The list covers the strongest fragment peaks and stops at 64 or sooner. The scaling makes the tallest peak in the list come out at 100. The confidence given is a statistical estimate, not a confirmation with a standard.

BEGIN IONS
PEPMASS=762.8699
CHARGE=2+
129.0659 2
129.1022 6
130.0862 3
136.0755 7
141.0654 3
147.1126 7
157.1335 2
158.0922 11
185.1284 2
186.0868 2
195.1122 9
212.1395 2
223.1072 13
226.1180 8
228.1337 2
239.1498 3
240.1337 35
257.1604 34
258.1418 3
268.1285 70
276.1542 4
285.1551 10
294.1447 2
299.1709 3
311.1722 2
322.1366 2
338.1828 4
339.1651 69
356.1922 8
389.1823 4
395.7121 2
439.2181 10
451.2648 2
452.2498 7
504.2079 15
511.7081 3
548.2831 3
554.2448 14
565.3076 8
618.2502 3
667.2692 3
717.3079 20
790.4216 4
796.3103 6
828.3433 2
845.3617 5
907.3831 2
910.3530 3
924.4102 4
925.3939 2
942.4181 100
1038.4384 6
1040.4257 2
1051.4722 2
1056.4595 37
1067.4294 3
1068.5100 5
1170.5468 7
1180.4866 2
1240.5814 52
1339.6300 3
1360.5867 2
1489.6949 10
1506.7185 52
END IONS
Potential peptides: {"(cam)-QVALNPQYDYEK": "very low"}
Neutral mass: 1523.725 Da
Explained peaks:
129.10: y(1)-H2O
130.09: y(1)-NH3
136.08: Imm-Y
147.11: y(1)
157.13: internal AL-CO
158.09: a(1)
185.13: internal AL
186.09: b(1)
226.12: internal PQ
228.13: internal LN
257.16: a(2)
258.14: y(2)-H2O
268.13: b(2)-NH3
276.15: y(2)
285.16: b(2)
299.17: internal ALN
338.18: b(3)-H2O
339.17: b(3)-NH3
356.19: b(3)
389.18: internal PQY
439.22: y(3)
451.26: b(4)-H2O
452.25: b(4)-NH3
504.21: internal PQYD
554.24: y(4)
565.31: b(5)-H2O
667.27: internal PQYDY
717.31: y(5)
790.42: b(7)-H2O
796.31: internal PQYDYE
828.34: y(6)-NH3
845.36: y(6)
924.41: y(7)-H2O
925.39: y(7)-NH3
942.42: y(7)
1056.46: y(8)
1068.51: b(9)-H2O
1240.58: y(10)

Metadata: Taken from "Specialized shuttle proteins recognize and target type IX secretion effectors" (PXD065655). The sample was obtained from Flavobacterium johnsoniae. Sample details: strain: CJ1827 (streptomycin-resistant derivative of ATCC 17061); material: cell lysate; medium: Casitone Yeast Extract (CYE); extract: anti-GFP co-immunoprecipitation after DSSO cross-linking. The digestion used trypsin. Spectra were acquired on Q Exactive Plus. Processing: isotope clusters collapsed and converted to charge 1; other peaks left as measured.